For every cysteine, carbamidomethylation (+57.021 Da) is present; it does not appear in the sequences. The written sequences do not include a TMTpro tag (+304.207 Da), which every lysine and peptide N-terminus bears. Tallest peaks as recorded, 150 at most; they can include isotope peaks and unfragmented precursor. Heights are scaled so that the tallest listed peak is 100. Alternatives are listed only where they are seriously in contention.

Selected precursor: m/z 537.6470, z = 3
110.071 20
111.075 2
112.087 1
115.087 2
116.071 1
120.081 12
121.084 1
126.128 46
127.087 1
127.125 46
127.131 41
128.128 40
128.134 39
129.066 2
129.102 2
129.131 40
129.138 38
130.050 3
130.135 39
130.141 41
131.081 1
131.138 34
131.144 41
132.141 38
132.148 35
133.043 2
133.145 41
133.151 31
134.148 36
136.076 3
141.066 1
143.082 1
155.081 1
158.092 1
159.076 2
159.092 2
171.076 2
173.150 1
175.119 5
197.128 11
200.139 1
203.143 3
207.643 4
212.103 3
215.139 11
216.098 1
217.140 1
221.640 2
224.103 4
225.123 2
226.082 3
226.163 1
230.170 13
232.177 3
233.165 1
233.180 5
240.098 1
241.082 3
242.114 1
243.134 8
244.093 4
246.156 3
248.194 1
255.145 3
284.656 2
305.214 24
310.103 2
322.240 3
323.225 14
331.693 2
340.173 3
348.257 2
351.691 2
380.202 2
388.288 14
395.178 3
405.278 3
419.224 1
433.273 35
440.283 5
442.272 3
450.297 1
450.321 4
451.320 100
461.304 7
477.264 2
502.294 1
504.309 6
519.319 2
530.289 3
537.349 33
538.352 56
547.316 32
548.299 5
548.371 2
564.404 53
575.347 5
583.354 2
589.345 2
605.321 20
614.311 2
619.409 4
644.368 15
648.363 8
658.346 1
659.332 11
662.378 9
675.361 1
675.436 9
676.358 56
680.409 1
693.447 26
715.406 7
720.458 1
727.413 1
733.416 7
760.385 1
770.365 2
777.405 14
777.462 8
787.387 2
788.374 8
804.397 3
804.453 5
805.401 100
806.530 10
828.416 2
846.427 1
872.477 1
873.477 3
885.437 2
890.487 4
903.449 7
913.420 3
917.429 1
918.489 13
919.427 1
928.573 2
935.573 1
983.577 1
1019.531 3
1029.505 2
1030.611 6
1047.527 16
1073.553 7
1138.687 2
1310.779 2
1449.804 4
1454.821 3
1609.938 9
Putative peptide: QNEELEIK - 0.99
Modified residues: only the fixed ones
Molecular formula: C58[13C]14H121N13[15N]4O23
Calculated mass: 1609.9172 Da
Explained intensity: 72%
Bond coverage: 7 of 7
Annotation: 126.128 reporter ion, 127.125 reporter ion, 127.131 reporter ion, 128.128 reporter ion, 128.134 reporter ion, 129.131 reporter ion, 129.138 reporter ion, 130.135 reporter ion, 130.141 reporter ion, 131.138 reporter ion, 131.144 reporter ion, 132.141 reporter ion, 132.148 reporter ion, 133.145 reporter ion, 133.151 reporter ion, 134.148 reporter ion, 215.139 internal-EL-CO, 216.098 internal-NE-CO, 225.123 internal-EL-H2O, 226.082 internal-NE-H2O, 226.163 y1++, 243.134 internal-EL, 244.093 internal-NE, 305.214 cleaved tag, 405.278 a1, 433.273 b1, 451.320 y1, 519.319 a2, 530.289 b2-NH3, 547.316 b2, 564.404 y2, 648.363 a3, 658.346 b3-H2O, 659.332 b3-NH3, 675.436 y3-H2O, 676.358 b3, 693.447 y3, 777.405 a4, 787.387 b4-H2O, 788.374 b4-NH3, 805.401 b4, 806.530 y4, 890.487 a5, 918.489 b5, 935.573 y5, 1019.531 a6, 1047.527 b6

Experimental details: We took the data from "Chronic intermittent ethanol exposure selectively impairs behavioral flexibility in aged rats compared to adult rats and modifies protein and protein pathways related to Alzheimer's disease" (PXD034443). Sample from Rattus norvegicus. The sample: material: hippocampus; time: young adult (8 weeks old at start); tmt mix: ethanol gavage and water gavage rats; fraction: 15. Protease: trypsin. Data acquired on Q Exactive HF.